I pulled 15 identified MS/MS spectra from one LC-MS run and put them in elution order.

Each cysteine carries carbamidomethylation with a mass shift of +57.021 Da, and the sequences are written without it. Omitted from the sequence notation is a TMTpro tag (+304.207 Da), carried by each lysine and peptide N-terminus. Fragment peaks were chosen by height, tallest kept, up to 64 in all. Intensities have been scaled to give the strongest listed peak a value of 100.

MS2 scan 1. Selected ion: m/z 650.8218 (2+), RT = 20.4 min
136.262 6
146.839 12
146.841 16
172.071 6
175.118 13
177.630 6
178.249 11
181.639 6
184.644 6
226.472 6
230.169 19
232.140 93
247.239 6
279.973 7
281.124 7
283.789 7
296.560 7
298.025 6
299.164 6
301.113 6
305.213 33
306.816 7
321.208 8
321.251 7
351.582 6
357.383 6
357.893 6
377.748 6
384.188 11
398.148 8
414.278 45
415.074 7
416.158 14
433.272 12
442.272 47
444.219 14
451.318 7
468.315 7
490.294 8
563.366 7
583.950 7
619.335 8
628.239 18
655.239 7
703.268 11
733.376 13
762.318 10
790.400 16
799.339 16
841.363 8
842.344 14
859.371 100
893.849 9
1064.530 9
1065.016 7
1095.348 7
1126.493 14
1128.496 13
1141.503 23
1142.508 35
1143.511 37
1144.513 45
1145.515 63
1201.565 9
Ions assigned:
- 175.118: y1
- 232.140: y2
- 444.219: y4
- 762.318: y7
- 859.371: y8
- 442.272: b1
- 841.363: y8-H2O
- 842.344: y8-NH3
- 414.278: a1
- 416.158: int. PGTC
- 628.239: int. PGTCPD
- 305.213: tag ion
Ranking:
  HPGTCPDGR, probable, 95%
Intensity explained: 40% | Taxon: Homo sapiens | Order taken from the database: G3-C5, P6-D7

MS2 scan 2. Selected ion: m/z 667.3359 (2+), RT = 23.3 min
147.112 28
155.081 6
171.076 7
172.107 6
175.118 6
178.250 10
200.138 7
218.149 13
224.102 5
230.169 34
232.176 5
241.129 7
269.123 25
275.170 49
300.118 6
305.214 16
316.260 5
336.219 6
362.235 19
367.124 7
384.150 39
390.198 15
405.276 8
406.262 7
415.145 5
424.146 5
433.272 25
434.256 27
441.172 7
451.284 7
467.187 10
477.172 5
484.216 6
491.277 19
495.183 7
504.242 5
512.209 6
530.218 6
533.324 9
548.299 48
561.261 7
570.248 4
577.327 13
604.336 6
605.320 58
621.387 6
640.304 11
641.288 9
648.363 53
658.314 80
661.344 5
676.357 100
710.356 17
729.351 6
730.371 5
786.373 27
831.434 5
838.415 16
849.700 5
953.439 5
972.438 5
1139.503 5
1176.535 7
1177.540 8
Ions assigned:
- 175.118: y1
- 504.242: y4
- 561.261: y5
- 658.314: y6
- 972.438: y9
- 362.235: b1
- 676.357: b4
- 640.304: y6-H2O
- 641.288: y6-NH3
- 648.363: a4
- 305.214: tag ion
Ranking:
  GQEGPGDVDR, probable, 95%
Intensity explained: 31% | Taxon: Homo sapiens | Order taken from the database: Q2-G4, D7-D9

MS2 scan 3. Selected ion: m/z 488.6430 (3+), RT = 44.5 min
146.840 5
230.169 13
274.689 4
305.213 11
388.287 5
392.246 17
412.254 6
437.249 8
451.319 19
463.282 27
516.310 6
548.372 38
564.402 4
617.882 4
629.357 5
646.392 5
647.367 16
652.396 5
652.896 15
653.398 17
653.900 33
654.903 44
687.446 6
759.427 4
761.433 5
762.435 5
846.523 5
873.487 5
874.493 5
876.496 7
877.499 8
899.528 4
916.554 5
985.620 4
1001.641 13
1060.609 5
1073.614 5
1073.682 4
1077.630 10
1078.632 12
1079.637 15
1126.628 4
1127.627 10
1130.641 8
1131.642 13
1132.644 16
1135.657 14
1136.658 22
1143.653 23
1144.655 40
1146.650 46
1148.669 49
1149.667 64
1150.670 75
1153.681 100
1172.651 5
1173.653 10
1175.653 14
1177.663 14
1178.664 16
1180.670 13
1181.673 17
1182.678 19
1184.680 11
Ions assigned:
- 451.319: y1
- 548.372: y2
- 274.689: y2++
- 1001.641: y6
- 392.246: b1
- 463.282: b2
- 647.367: b4
- 916.554: b6
- 687.446: y3-NH3
- 629.357: b4-H2O
- 899.528: b6-NH3
- 305.213: tag ion
Ranking:
  SAPSLRPK, probable, 90%
Intensity explained: 16% | Taxon: Homo sapiens | Order taken from the database: P3-S4, L5-R6

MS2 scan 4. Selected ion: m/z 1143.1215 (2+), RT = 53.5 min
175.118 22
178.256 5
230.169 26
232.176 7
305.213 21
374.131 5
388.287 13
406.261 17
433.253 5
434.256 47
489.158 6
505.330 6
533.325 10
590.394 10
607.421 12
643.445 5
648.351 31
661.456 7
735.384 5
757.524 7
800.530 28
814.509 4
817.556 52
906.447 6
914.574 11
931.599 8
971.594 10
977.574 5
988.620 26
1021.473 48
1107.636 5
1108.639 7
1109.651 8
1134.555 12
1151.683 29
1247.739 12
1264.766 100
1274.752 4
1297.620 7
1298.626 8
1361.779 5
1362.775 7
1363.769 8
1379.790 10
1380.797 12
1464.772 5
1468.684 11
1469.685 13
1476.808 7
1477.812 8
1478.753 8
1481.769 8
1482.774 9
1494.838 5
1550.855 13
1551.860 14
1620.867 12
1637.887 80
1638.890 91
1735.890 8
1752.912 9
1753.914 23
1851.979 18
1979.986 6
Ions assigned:
- 175.118: y1
- 607.421: y2
- 817.556: y4
- 931.599: y5
- 988.620: y6
- 1151.683: y7
- 1264.766: y8
- 1379.790: y9
- 1550.855: y11
- 1637.887: y12
- 1752.912: y13
- 1851.979: y14
- 434.256: b1
- 533.325: b2
- 648.351: b3
- 735.384: b4
- 906.447: b6
- 1021.473: b7
- 1134.555: b8
- 1297.620: b9
- 1468.684: b11
- 590.394: y2-NH3
- 800.530: y4-NH3
- 914.574: y5-NH3
- 971.594: y6-NH3
- 1247.739: y8-NH3
- 1361.779: y9-H2O
- 1362.775: y9-NH3
- 1476.808: y10-NH3
- 1620.867: y12-NH3
- 1735.890: y13-NH3
- 406.261: a1
- 505.330: a2
- 374.131: int. DSGN
- 643.445: int. PIK
- 305.213: tag ion
- 1298.626: b9 isotope
- 1363.769: y9-NH3 isotope
- 1380.797: y9 isotope
- 1469.685: b11 isotope
- 1477.812: y10-NH3 isotope
- 1551.860: y11 isotope
- 1638.890: y12 isotope
Ranking:
  EVDSGNDIYGNPIKR, confident, 99%
Intensity explained: 84% | Taxon: Homo sapiens | Order taken from the database: G5-N6, P12-I13

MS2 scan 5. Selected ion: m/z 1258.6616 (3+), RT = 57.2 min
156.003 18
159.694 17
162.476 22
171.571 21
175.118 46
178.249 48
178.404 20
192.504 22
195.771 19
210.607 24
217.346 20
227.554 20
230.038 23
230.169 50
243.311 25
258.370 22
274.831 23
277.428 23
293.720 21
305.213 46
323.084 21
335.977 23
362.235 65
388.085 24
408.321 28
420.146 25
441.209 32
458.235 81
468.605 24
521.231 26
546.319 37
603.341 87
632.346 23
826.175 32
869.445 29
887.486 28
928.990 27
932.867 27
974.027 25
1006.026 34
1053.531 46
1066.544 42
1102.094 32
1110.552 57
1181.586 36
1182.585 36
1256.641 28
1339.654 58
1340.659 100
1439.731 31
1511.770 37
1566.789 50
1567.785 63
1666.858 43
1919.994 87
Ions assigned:
- 175.118: y1
- 458.235: y4
- 869.445: y9
- 1053.531: y11
- 1110.552: y12
- 1181.586: y13
- 1339.654: y15
- 1566.789: y18
- 362.235: b1
- 546.319: b3
- 603.341: b4
- 1066.544: b9
- 441.209: y4-NH3
- 521.231: int. PPGPDG
- 305.213: tag ion
- 1182.585: y13 isotope
- 1567.785: y18 isotope
Ranking:
  GPSGPPGPDGNKGEPGVVGAVGTAGPSGPSGLPGER, probable, 90%
Intensity explained: 42% | Taxon: Homo sapiens | Order taken from the database: P2-S3, P5-D9, G10-V18, G19-V21, G22-T23, P26-S27, G28-L32, P33-E35

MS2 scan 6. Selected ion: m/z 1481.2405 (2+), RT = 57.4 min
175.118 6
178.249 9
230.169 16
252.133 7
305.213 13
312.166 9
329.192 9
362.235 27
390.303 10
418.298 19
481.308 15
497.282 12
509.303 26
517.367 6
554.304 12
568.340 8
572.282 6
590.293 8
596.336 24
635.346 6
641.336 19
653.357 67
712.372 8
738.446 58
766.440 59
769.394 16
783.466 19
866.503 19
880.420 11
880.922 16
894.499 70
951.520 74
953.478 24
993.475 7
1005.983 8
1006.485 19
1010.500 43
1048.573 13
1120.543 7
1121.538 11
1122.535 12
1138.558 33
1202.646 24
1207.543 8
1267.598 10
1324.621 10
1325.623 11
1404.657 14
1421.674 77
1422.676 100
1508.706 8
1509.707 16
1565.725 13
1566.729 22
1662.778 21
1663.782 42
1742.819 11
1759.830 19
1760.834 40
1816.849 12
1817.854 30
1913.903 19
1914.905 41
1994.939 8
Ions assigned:
- 175.118: y1
- 329.192: y3
- 497.282: y5
- 554.304: y6
- 641.336: y7
- 712.372: y8
- 769.394: y9
- 953.478: y11
- 1010.500: y12
- 1138.558: y13
- 1267.598: y14
- 1324.621: y15
- 1421.674: y16
- 1508.706: y17
- 1565.725: y18
- 1662.778: y19
- 1759.830: y20
- 880.420: y20++
- 1816.849: y21
- 1913.903: y22
- 1005.983: y23++
- 362.235: b1
- 509.303: b2
- 596.336: b3
- 653.357: b4
- 766.440: b5
- 894.499: b6
- 951.520: b7
- 1048.573: b8
- 1202.646: b10
- 312.166: y3-NH3
- 993.475: y12-NH3
- 1120.543: y13-H2O
- 1121.538: y13-NH3
- 1404.657: y16-NH3
- 1742.819: y20-NH3
- 635.346: b4-H2O
- 481.308: a2
- 568.340: a3
- 738.446: a5
- 866.503: a6
- 252.133: int. GPP
- 305.213: tag ion
- 880.922: y20++ isotope
- 1122.535: y13-NH3 isotope
- 1325.623: y15 isotope
- 1422.676: y16 isotope
- 1566.729: y18 isotope
- 1663.782: y19 isotope
- 1760.834: y20 isotope
- 1914.905: y22 isotope
Ranking:
  GFSGLQGPPGPPGSPGEQGPSGASGPAGPR, confident, 99%
Intensity explained: 88% | Taxon: Homo sapiens | Order taken from the database: P20-S21, P26-A27, G28-P29

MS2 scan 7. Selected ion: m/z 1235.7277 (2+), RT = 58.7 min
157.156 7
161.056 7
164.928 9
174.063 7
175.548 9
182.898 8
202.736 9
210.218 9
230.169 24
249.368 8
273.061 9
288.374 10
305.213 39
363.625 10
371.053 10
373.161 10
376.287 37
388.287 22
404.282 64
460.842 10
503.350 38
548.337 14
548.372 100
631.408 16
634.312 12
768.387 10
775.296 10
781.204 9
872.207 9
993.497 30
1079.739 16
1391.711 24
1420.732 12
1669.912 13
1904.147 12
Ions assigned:
- 548.372: y2
- 1079.739: y4
- 404.282: b1
- 503.350: b2
- 631.408: b3
- 993.497: b6
- 1391.711: b10
- 376.287: a1
- 548.337: int. DK
- 305.213: tag ion
Ranking:
  VVQCSDLGLDKVPK, probable, 90%
Intensity explained: 59% | Taxon: Homo sapiens | Order taken from the database: C4-D6, L7-D10, K11-V12, P13-K14

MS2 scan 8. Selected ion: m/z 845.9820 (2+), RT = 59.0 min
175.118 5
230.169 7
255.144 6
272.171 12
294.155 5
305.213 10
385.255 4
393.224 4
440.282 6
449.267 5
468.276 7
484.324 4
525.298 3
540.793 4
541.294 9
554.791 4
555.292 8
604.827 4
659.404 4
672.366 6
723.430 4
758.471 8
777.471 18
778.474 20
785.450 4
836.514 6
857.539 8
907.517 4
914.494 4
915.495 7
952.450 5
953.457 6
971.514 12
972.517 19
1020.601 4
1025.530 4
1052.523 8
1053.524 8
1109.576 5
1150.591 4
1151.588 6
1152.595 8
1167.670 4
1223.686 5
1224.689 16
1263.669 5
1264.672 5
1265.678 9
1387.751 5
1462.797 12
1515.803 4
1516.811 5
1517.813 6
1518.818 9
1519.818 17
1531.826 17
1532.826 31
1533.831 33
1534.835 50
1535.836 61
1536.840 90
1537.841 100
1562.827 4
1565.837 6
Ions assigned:
- 175.118: y1
- 272.171: y2
- 385.255: y3
- 484.324: y4
- 777.471: y7
- 1223.686: y11
- 468.276: b1
- 525.298: b2
- 672.366: b3
- 785.450: b4
- 914.494: b5
- 971.514: b6
- 554.791: b7++
- 255.144: y2-NH3
- 440.282: a1
- 305.213: tag ion
Ranking:
  YGFIEGHVVIPR, probable, 90%
Intensity explained: 14% | Taxon: Homo sapiens | Order taken from the database: none

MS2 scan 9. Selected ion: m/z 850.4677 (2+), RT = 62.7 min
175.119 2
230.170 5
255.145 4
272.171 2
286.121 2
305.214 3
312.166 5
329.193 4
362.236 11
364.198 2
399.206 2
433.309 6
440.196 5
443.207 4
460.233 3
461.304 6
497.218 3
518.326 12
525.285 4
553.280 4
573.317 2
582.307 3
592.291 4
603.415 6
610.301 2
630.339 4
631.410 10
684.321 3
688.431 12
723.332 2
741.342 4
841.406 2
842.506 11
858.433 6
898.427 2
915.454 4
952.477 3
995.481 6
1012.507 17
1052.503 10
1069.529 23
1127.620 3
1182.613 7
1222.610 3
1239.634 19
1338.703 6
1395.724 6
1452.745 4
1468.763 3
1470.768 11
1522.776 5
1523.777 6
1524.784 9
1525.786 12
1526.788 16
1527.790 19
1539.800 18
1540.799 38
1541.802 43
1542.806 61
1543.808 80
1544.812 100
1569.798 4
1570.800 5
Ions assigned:
- 175.119: y1
- 272.171: y2
- 329.193: y3
- 460.233: y4
- 573.317: y5
- 630.339: y6
- 858.433: y8
- 915.454: y9
- 1012.507: y10
- 1069.529: y11
- 1182.613: y12
- 1239.634: y13
- 1338.703: y14
- 362.236: b1
- 461.304: b2
- 518.326: b3
- 631.410: b4
- 688.431: b5
- 842.506: b7
- 1127.620: b10
- 255.145: y2-NH3
- 312.166: y3-NH3
- 443.207: y4-NH3
- 841.406: y8-NH3
- 898.427: y9-NH3
- 995.481: y10-NH3
- 1052.503: y11-NH3
- 1222.610: y13-NH3
- 433.309: a2
- 603.415: a4
- 286.121: int. GPM
- 399.206: int. PMGL
- 440.196: int. PGPMG
- 553.280: int. PGPMGL
- 305.214: tag ion
Ranking:
  GVGLGPGPMGLMGPR, confident, 99%
Intensity explained: 32% | Taxon: Homo sapiens | Order taken from the database: P8-M9

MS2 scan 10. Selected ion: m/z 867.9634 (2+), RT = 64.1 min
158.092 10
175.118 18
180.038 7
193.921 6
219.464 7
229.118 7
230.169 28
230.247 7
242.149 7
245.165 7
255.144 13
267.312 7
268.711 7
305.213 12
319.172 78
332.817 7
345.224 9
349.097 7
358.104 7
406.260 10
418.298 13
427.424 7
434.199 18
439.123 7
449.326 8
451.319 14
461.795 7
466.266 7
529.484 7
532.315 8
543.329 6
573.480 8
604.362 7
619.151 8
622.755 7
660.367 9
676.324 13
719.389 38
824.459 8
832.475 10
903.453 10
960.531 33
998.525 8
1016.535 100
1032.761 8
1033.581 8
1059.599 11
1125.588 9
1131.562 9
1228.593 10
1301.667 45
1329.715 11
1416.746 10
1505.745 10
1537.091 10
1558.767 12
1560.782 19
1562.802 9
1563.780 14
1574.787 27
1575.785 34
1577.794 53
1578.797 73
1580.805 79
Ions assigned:
- 175.118: y1
- 319.172: y3
- 434.199: y4
- 676.324: y6
- 903.453: y8
- 1016.535: y9
- 1131.562: y10
- 1301.667: y12
- 604.362: b3
- 719.389: b4
- 832.475: b5
- 960.531: b6
- 1059.599: b7
- 1416.746: b10
- 158.092: y1-NH3
- 998.525: y9-H2O
- 406.260: a1
- 229.118: int. LD
- 242.149: int. LQ
- 305.213: tag ion
Ranking:
  EGLDLQVLEDSGR, confident, 99%
Intensity explained: 42% | Taxon: Homo sapiens | Order taken from the database: G2-L3, L8-E9, S11-G12

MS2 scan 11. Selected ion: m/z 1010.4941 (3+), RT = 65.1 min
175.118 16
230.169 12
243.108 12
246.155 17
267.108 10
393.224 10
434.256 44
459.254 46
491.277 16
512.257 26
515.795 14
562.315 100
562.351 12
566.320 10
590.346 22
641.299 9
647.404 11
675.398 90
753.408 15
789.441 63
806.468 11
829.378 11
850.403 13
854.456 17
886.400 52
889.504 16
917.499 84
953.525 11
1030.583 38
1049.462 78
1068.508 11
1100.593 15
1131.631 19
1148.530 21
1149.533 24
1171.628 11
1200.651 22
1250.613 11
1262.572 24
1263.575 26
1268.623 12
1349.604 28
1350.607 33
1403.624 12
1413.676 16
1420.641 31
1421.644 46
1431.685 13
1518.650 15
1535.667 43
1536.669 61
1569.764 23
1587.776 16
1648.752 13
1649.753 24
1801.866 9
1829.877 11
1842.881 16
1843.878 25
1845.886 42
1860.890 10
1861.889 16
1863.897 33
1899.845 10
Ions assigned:
- 175.118: y1
- 246.155: y2
- 512.257: y4
- 641.299: y5
- 829.378: y7
- 886.400: y8
- 1049.462: y9
- 1148.530: y10
- 1262.572: y11
- 1349.604: y12
- 1420.641: y13
- 1535.667: y14
- 1648.752: y15
- 434.256: b1
- 562.315: b2
- 675.398: b3
- 789.441: b4
- 917.499: b5
- 1030.583: b6
- 1131.631: b7
- 1403.624: y13-NH3
- 1518.650: y14-NH3
- 1200.651: b8-H2O
- 647.404: a3
- 889.504: a5
- 243.108: int. NQ
- 267.108: int. EH
- 1149.533: y10 isotope
- 1263.575: y11 isotope
- 1350.607: y12 isotope
- 1421.644: y13 isotope
- 1536.669: y14 isotope
- 1649.753: y15 isotope
Ranking:
  EQINQLTSYIDASNVYGSTEHEAR, confident, 99%
Intensity explained: 69% | Taxon: Homo sapiens | Order taken from the database: S8-Y9, S18-T19, H21-E22

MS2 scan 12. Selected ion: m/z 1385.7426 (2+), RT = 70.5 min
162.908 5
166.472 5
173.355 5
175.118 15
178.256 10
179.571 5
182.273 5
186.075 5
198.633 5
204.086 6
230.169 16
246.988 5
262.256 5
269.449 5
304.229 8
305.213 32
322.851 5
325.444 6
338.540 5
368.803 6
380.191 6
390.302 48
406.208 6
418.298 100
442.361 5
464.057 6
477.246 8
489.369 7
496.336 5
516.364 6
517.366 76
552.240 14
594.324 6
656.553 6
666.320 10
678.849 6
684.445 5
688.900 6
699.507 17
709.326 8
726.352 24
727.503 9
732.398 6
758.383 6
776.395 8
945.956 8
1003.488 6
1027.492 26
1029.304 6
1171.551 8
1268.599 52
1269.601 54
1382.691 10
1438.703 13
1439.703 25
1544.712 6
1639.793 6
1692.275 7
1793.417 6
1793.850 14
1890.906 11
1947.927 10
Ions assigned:
- 175.118: y1
- 726.352: y7
- 1027.492: y10
- 1171.551: y12
- 1268.599: y13
- 1438.703: y15
- 418.298: b1
- 517.366: b2
- 727.503: b4
- 709.326: y7-NH3
- 390.302: a1
- 489.369: a2
- 699.507: a4
- 380.191: int. PGPQ
- 406.208: int. PGPPG
- 477.246: int. PGPPGA
- 552.240: int. PGPQGD
- 305.213: tag ion
- 1269.601: y13 isotope
Ranking:
  IVPLPGPPGAEGLPGSPGFPGPQGDR, probable, 90%
Intensity explained: 63% | Taxon: Homo sapiens | Order taken from the database: P3-L4, P5-E11, G12-L13, G15-S16, P17-F19, P20-D25

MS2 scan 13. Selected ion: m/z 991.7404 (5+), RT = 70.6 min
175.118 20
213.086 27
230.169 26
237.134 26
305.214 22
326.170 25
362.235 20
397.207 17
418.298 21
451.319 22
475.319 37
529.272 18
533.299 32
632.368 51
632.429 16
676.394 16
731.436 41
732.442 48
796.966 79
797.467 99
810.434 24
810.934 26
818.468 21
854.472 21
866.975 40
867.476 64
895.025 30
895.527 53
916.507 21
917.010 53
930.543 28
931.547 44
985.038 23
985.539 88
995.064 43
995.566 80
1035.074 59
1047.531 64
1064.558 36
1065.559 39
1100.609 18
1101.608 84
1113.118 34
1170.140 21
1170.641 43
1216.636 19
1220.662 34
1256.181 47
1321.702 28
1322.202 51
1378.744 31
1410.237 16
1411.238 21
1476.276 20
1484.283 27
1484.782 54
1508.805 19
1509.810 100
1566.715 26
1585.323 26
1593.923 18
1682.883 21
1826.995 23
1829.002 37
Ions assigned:
- 175.118: y1
- 529.272: y4
- 1064.558: y9
- 810.434: y14++
- 866.975: y15++
- 916.507: y16++
- 985.038: y17++
- 533.299: b2
- 632.368: b3
- 731.436: b4
- 818.468: b5
- 732.442: b8++
- 796.966: b9++
- 895.025: b11++
- 930.543: b12++
- 995.064: b13++
- 1047.531: y9-NH3
- 1035.074: b14-NH3++
- 326.170: int. EPV
- 397.207: int. EPVA
- 676.394: int. NKE
- 305.214: tag ion
- 797.467: b9++ isotope
- 810.934: y14++ isotope
- 867.476: y15++ isotope
- 895.527: b11++ isotope
- 995.566: b13++ isotope
- 1065.559: y9 isotope
Ranking:
  NNVVSVNKEPVAEPDIMATNGVVHVITNVLQPPANRPQER, probable, 90%
Intensity explained: 48% | Taxon: Homo sapiens | Order taken from the database: N1-N2, V6-K8, P10-V11, P14-V23, T27-Q31, P32-R36, P37-E39

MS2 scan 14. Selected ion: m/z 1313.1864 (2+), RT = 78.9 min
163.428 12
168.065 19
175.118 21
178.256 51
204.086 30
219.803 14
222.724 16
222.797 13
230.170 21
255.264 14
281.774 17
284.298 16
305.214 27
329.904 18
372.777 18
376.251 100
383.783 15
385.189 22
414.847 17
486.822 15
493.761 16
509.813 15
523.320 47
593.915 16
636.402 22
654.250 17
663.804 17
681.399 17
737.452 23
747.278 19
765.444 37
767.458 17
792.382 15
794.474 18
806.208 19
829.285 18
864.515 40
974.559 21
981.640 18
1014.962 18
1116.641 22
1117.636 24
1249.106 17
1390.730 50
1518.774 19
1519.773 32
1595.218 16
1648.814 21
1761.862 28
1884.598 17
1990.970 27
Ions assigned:
- 175.118: y1
- 974.559: y10
- 1116.641: y12
- 1518.774: y16
- 1761.862: y18
- 376.251: b1
- 523.320: b2
- 636.402: b3
- 765.444: b4
- 864.515: b5
- 737.452: a4
- 305.214: tag ion
- 1117.636: y12 isotope
- 1519.773: y16 isotope
Ranking:
  AFLEVNEEGSEAAASTVISIAGR, probable, 90%
Intensity explained: 39% | Taxon: Bos taurus | Order taken from the database: N6-E7, E8-E11, A14-G22

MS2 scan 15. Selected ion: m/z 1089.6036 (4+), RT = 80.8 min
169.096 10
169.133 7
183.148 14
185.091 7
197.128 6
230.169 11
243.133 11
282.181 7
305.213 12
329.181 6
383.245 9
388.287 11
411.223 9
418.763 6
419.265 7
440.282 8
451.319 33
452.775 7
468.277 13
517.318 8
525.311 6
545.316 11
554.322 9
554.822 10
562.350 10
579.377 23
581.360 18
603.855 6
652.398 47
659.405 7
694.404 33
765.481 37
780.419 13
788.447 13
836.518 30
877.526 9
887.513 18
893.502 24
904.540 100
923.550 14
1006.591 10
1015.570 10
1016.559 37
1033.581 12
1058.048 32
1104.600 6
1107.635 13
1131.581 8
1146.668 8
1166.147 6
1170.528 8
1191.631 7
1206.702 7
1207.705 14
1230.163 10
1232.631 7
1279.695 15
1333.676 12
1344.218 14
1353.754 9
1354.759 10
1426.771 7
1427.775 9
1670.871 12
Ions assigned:
- 451.319: y1
- 579.377: y2
- 694.404: y3
- 904.540: y5
- 452.775: y5++
- 1033.581: y6
- 1146.668: y7
- 468.277: b1
- 581.360: b2
- 652.398: b3
- 765.481: b4
- 836.518: b5
- 923.550: b6
- 1353.754: b10
- 1670.871: b13
- 562.350: y2-NH3
- 887.513: y5-NH3
- 1015.570: y6-H2O
- 1016.559: y6-NH3
- 1006.591: b7-H2O
- 1107.635: b8-H2O
- 1206.702: b9-H2O
- 440.282: a1
- 169.096: int. PA
- 243.133: int. LE
- 282.181: int. PAL
- 411.223: int. EPAL
- 659.405: int. PEK
- 788.447: int. PEKE
- 305.213: tag ion
- 1354.759: b10 isotope
Ranking:
  YIAIASTTVETTDPEKEVEPALELLEPIDQK, confident, 99%
Intensity explained: 64% | Taxon: Homo sapiens | Order taken from the database: T7-E10, T11-D13, P14-L24, P27-I28

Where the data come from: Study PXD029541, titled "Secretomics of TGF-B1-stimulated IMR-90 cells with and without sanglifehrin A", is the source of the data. Material from Homo sapiens was analysed. Conditioned medium (secretome) of IMR-90 fibroblasts; trypsin digestion, TMT labelling, pooling and fractionation; LC-MS/MS on an Orbitrap Fusion Lumos. The proteins had been digested by trypsin.